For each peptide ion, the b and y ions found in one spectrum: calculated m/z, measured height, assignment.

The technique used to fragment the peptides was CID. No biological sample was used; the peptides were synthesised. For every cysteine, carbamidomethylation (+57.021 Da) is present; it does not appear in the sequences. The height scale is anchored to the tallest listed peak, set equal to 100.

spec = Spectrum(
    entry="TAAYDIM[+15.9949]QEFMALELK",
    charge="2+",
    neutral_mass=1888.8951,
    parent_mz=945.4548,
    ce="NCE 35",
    peakList=[(1743.797,6,"b15"),(1717.818,2,"y14"),(1646.780,11,"y13"),(1630.713,16,"b14"),(1501.670,22,"b13"),(1483.717,69,"y12"),(1388.586,19,"b12"),(1368.690,36,"y11"),(1317.549,16,"b11"),(1255.606,100,"y10"),(1186.509,14,"b10"),(1108.571,48,"y9"),(1039.440,14,"b9"),(980.512,31,"y8"),(910.398,9,"b8"),(894.931,4,"y15 2+"),(859.412,37,"y14 2+"),(851.470,39,"y7"),(823.894,46,"y13 2+"),(782.339,10,"b7"),(742.362,3,"y12 2+"),(704.401,28,"y6"),(684.849,5,"y11 2+"),(635.304,13,"b6"),(628.307,2,"y10 2+"),(573.361,37,"y5"),(554.789,1,"y9 2+"),(522.219,8,"b5"),(502.324,26,"y4"),(407.193,5,"b4"),(389.239,25,"y3")]
)

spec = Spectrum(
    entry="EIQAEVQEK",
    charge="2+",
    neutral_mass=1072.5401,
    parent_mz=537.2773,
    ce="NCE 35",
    peakList=[(927.442,3,"b8"),(831.421,40,"y7"),(798.399,2,"b7"),(703.362,100,"y6"),(670.341,6,"b6"),(632.325,82,"y5"),(571.272,5,"b5"),(503.282,97,"y4"),(472.756,2,"y8 2+"),(442.230,4,"b4"),(416.214,57,"y7 2+"),(404.214,65,"y3"),(371.193,8,"b3"),(352.185,1,"y6 2+"),(316.666,1,"y5 2+"),(276.155,12,"y2"),(243.134,8,"b2")]
)

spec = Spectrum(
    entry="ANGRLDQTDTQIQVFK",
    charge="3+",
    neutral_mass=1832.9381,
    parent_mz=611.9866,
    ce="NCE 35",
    peakList=[(1313.644,1,"b12"),(1207.632,1,"y10"),(1200.560,1,"b11"),(1079.573,4,"y9"),(1072.502,2,"b10"),(978.525,16,"y8"),(971.454,8,"b9"),(881.958,3,"y15 2+"),(863.499,24,"y7"),(856.427,7,"b8"),(844.424,21,"b15 2+"),(824.936,21,"y14 2+"),(796.426,2,"y13 2+"),(770.889,40,"b14 2+"),(762.451,39,"y6"),(755.379,11,"b7"),(721.355,24,"b13 2+"),(718.375,1,"y12 2+"),(661.833,1,"y11 2+"),(657.326,24,"b12 2+"),(634.392,39,"y5"),(627.321,8,"b6"),(604.320,8,"y10 2+"),(600.784,100,"b11 2+"),(540.290,8,"y9 2+"),(536.755,17,"b10 2+"),(521.308,31,"y4"),(512.294,4,"b5"),(489.766,4,"y8 2+"),(486.231,33,"b9 2+"),(432.253,13,"y7 2+"),(428.717,11,"b8 2+"),(399.210,2,"b4"),(393.250,17,"y3"),(381.729,2,"y6 2+"),(378.193,7,"b7 2+"),(317.700,1,"y5 2+"),(314.164,1,"b6 2+"),(294.181,19,"y2"),(261.158,1,"y4 2+"),(243.109,1,"b3"),(197.128,1,"y3 2+"),(186.087,1,"b2")]
)

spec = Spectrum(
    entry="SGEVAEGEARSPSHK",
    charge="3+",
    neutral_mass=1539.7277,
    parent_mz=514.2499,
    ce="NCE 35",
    peakList=[(1257.571,1,"b13"),(1170.539,1,"b12"),(1097.533,1,"y10"),(1073.486,1,"b11"),(986.454,1,"b10"),(968.491,1,"y9"),(911.469,1,"y8"),(830.353,1,"b9"),(782.427,1,"y7"),(759.316,1,"b8"),(727.355,7,"y14 2+"),(711.390,1,"y6"),(698.844,20,"y13 2+"),(697.818,1,"b14 2+"),(634.323,76,"y12 2+"),(630.273,1,"b7"),(629.289,1,"b13 2+"),(584.789,100,"y11 2+"),(573.251,2,"b6"),(555.289,2,"y5"),(549.270,14,"y10 2+"),(537.247,1,"b11 2+"),(493.731,2,"b10 2+"),(484.749,16,"y9 2+"),(468.257,1,"y4"),(456.238,1,"y8 2+"),(444.209,3,"b5"),(391.717,2,"y7 2+"),(373.172,9,"b4"),(371.204,1,"y3"),(356.198,1,"y6 2+"),(284.172,1,"y2"),(278.148,1,"y5 2+"),(274.103,14,"b3"),(234.632,1,"y4 2+"),(186.106,1,"y3 2+"),(147.113,1,"y1"),(145.061,1,"b2")]
)

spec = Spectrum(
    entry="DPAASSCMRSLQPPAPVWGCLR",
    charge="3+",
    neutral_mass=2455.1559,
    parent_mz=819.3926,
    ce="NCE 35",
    peakList=[(1666.768,1,"b16"),(1569.715,1,"b15"),(1498.678,1,"b14"),(1480.773,1,"y13"),(1401.625,1,"b13"),(1304.572,36,"b12"),(1280.657,3,"y11"),(1176.514,5,"b11"),(1152.598,30,"y10"),(1122.545,3,"y20 2+"),(1087.027,5,"y19 2+"),(1063.430,4,"b10"),(1055.546,8,"y9"),(1007.992,6,"y17 2+"),(976.461,5,"b18 2+"),(976.398,5,"b9"),(964.476,3,"y16 2+"),(958.493,3,"y8"),(887.456,9,"y7"),(884.461,4,"y15 2+"),(883.422,3,"b17 2+"),(833.887,3,"b16 2+"),(818.941,1,"y14 2+"),(790.403,9,"y6"),(785.361,9,"b15 2+"),(749.842,3,"b14 2+"),(701.316,10,"b13 2+"),(697.374,6,"y12 2+"),(691.334,8,"y5"),(689.256,5,"b7"),(652.790,39,"b12 2+"),(640.832,3,"y11 2+"),(588.760,6,"b11 2+"),(576.803,100,"y10 2+"),(532.218,2,"b10 2+"),(529.225,3,"b6"),(528.276,2,"y9 2+"),(505.255,1,"y4"),(488.702,2,"b9 2+"),(479.750,1,"y8 2+"),(448.234,1,"y3"),(444.231,3,"y7 2+"),(442.193,1,"b5"),(355.161,3,"b4"),(346.171,1,"y5 2+"),(288.203,1,"y2"),(284.124,1,"b3")]
)

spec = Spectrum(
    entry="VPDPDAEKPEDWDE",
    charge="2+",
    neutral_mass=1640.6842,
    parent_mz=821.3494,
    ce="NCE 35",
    peakList=[(1542.623,3,"y13"),(1494.638,2,"b13"),(1445.570,23,"y12"),(1379.611,8,"b12"),(1330.543,95,"y11"),(1233.491,8,"y10"),(1193.532,38,"b11"),(1118.464,45,"y9"),(1078.505,16,"b10"),(1047.427,15,"y8"),(949.463,2,"b9"),(918.384,38,"y7"),(852.410,45,"b8"),(790.289,70,"y6"),(771.815,55,"y13 2+"),(747.823,100,"b13 2+"),(724.315,33,"b7"),(723.289,7,"y12 2+"),(693.236,2,"y5"),(690.309,32,"b12 2+"),(665.775,74,"y11 2+"),(617.249,2,"y10 2+"),(597.270,11,"b11 2+"),(595.272,9,"b6"),(564.194,3,"y4"),(539.756,6,"b10 2+"),(524.235,25,"b5"),(524.217,25,"y8 2+"),(475.235,1,"b9 2+"),(449.167,11,"y3"),(409.208,1,"b4"),(312.155,24,"b3"),(263.087,5,"y2")]
)

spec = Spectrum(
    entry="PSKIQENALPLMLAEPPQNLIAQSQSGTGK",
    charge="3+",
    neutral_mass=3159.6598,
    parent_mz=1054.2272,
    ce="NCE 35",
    peakList=[(1838.961,1,"y18"),(1829.983,1,"b17"),(1732.930,1,"b16"),(1725.877,2,"y17"),(1654.839,5,"y16"),(1635.877,22,"b15"),(1532.311,1,"y29 2+"),(1525.797,30,"y15"),(1507.784,6,"b29 2+"),(1506.835,3,"b14"),(1488.795,2,"y28 2+"),(1435.798,1,"b13"),(1428.750,4,"b27 2+"),(1428.744,4,"y14"),(1424.747,3,"y27 2+"),(1400.239,5,"b26 2+"),(1356.723,4,"b25 2+"),(1331.691,2,"y13"),(1322.714,4,"b12"),(1304.176,2,"y25 2+"),(1249.178,6,"b23 2+"),(1239.655,1,"y24 2+"),(1203.633,2,"y12"),(1191.673,2,"b11"),(1182.633,3,"y23 2+"),(1149.630,7,"b21 2+"),(1090.573,11,"y21 2+"),(1089.590,4,"y11"),(1078.589,2,"b10"),(1036.546,35,"b19 2+"),(985.504,2,"y19 2+"),(981.536,19,"b9"),(979.524,9,"b18 2+"),(976.506,9,"y10"),(915.495,2,"b17 2+"),(868.452,6,"b8"),(863.442,18,"y17 2+"),(863.422,18,"y9"),(827.923,2,"y16 2+"),(818.442,12,"b15 2+"),(797.415,1,"b7"),(792.385,5,"y8"),(763.402,100,"y15 2+"),(718.403,3,"b13 2+"),(714.876,1,"y14 2+"),(683.372,5,"b6"),(666.349,1,"y13 2+"),(664.326,8,"y7"),(602.320,1,"y12 2+"),(596.340,1,"b11 2+"),(554.330,5,"b5"),(545.299,2,"y11 2+"),(449.235,2,"y5"),(432.215,1,"y9 2+"),(426.271,2,"b4"),(399.211,1,"b7 2+"),(362.203,2,"y4"),(342.190,1,"b6 2+"),(313.187,1,"b3"),(305.182,1,"y3")]
)

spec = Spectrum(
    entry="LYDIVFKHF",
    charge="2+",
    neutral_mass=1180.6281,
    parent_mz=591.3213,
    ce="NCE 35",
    peakList=[(1068.551,6,"y8"),(1016.556,4,"b8"),(905.488,86,"y7"),(879.497,4,"b7"),(790.461,39,"y6"),(751.403,11,"b6"),(677.377,79,"y5"),(604.334,16,"b5"),(578.309,66,"y4"),(534.779,48,"y8 2+"),(508.782,63,"b8 2+"),(505.266,24,"b4"),(453.248,52,"y7 2+"),(440.252,1,"b7 2+"),(431.240,16,"y3"),(392.182,100,"b3"),(339.192,2,"y5 2+"),(303.145,44,"y2"),(289.658,1,"y4 2+"),(277.155,33,"b2"),(166.086,1,"y1")]
)

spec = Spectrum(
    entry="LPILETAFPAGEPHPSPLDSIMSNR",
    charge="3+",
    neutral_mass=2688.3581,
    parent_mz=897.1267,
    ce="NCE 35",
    peakList=[(1983.022,1,"b19"),(1804.865,1,"y17"),(1754.911,1,"b17"),(1707.812,1,"y16"),(1636.775,1,"y15"),(1579.753,3,"y14"),(1473.774,2,"b14"),(1450.711,9,"y13"),(1353.658,3,"y12"),(1336.715,3,"b13"),(1288.644,2,"y24 2+"),(1240.118,25,"y23 2+"),(1239.662,25,"b12"),(1216.599,52,"y11"),(1183.576,59,"y22 2+"),(1157.593,3,"b22 2+"),(1127.034,35,"y21 2+"),(1119.546,9,"y10"),(1110.619,4,"b11"),(1062.513,75,"y20 2+"),(1053.598,6,"b10"),(1035.531,4,"b20 2+"),(1032.514,11,"y9"),(1011.989,48,"y19 2+"),(982.561,4,"b9"),(976.470,100,"y18 2+"),(935.461,3,"y8"),(934.501,3,"b18 2+"),(902.936,17,"y17 2+"),(885.508,23,"b8"),(877.959,7,"b17 2+"),(854.410,20,"y16 2+"),(829.433,8,"b16 2+"),(822.377,22,"y7"),(818.891,11,"y15 2+"),(790.380,13,"y14 2+"),(738.440,13,"b7"),(737.390,17,"b14 2+"),(725.859,35,"y13 2+"),(707.350,21,"y6"),(677.333,8,"y12 2+"),(667.403,8,"b6"),(620.318,4,"y5"),(608.803,4,"y11 2+"),(566.355,12,"b5"),(560.277,3,"y10 2+"),(507.234,1,"y4"),(468.234,7,"y8 2+"),(437.312,7,"b4"),(376.194,2,"y3"),(354.179,2,"y6 2+"),(324.228,7,"b3"),(289.162,1,"y2"),(254.121,1,"y4 2+")]
)

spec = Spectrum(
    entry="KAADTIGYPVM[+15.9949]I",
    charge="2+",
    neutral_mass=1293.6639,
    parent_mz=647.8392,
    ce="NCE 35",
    peakList=[(1166.576,1,"y11"),(1163.577,1,"b11"),(1095.539,1,"y10"),(1024.502,1,"y9"),(1016.541,21,"b10"),(917.473,1,"b9"),(909.475,1,"y8"),(820.420,100,"b8"),(808.427,2,"y7"),(695.343,12,"y6"),(657.357,3,"b7"),(638.322,11,"y5"),(600.335,16,"b6"),(582.292,30,"b11 2+"),(508.774,1,"b10 2+"),(487.251,2,"b5"),(475.258,94,"y4"),(459.240,1,"b9 2+"),(386.203,1,"b4"),(378.206,1,"y3"),(329.182,1,"b7 2+"),(279.137,15,"y2"),(271.176,1,"b3"),(200.139,1,"b2")]
)

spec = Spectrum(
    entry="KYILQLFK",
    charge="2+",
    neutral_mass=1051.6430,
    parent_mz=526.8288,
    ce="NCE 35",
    peakList=[(924.555,76,"y7"),(906.545,15,"b7"),(761.492,46,"y6"),(759.476,13,"b6"),(648.408,22,"y5"),(646.392,4,"b5"),(535.324,5,"y4"),(518.334,100,"b4"),(462.781,2,"y7 2+"),(453.776,1,"b7 2+"),(407.265,7,"y3"),(405.250,6,"b3"),(381.250,1,"y6 2+"),(380.242,1,"b6 2+"),(323.700,1,"b5 2+"),(294.181,8,"y2"),(292.166,6,"b2"),(268.166,1,"y4 2+"),(259.670,1,"b4 2+")]
)

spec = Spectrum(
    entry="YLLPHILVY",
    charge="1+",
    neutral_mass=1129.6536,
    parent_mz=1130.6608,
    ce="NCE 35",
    peakList=[(967.598,1,"y8"),(949.587,100,"b8"),(854.513,5,"y7"),(850.519,37,"b7"),(741.429,26,"y6"),(737.434,45,"b6"),(644.377,2,"y5"),(624.350,12,"b5"),(507.318,1,"y4"),(487.292,1,"b4"),(394.234,1,"y3"),(390.239,1,"b3")]
)

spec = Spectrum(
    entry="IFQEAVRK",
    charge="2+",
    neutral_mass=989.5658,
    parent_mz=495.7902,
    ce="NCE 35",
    peakList=[(877.489,10,"y7"),(844.468,16,"b7"),(730.421,100,"y6"),(688.366,4,"b6"),(602.362,65,"y5"),(589.298,3,"b5"),(518.261,5,"b4"),(473.319,35,"y4"),(439.248,76,"y7 2+"),(422.737,4,"b7 2+"),(402.282,14,"y3"),(389.218,13,"b3"),(365.714,32,"y6 2+"),(303.214,14,"y2"),(301.685,1,"y5 2+"),(261.160,24,"b2"),(237.163,1,"y4 2+"),(147.113,2,"y1")]
)

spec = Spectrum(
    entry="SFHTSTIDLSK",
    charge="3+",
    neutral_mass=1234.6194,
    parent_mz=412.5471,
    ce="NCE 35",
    peakList=[(889.405,1,"b8"),(774.378,2,"b7"),(763.420,1,"y7"),(676.388,4,"y6"),(661.294,17,"b6"),(575.340,25,"y5"),(560.246,3,"b5"),(545.264,1,"b10 2+"),(501.748,9,"b9 2+"),(501.267,9,"y9 2+"),(473.214,1,"b4"),(462.256,100,"y4"),(445.206,13,"b8 2+"),(432.737,1,"y8 2+"),(387.693,20,"b7 2+"),(382.213,1,"y7 2+"),(372.167,1,"b3"),(347.229,16,"y3"),(338.697,6,"y6 2+"),(331.151,7,"b6 2+"),(288.174,16,"y5 2+"),(280.627,2,"b5 2+"),(237.111,1,"b4 2+"),(235.108,2,"b2"),(234.145,7,"y2"),(231.632,7,"y4 2+"),(174.118,1,"y3 2+"),(147.113,1,"y1")]
)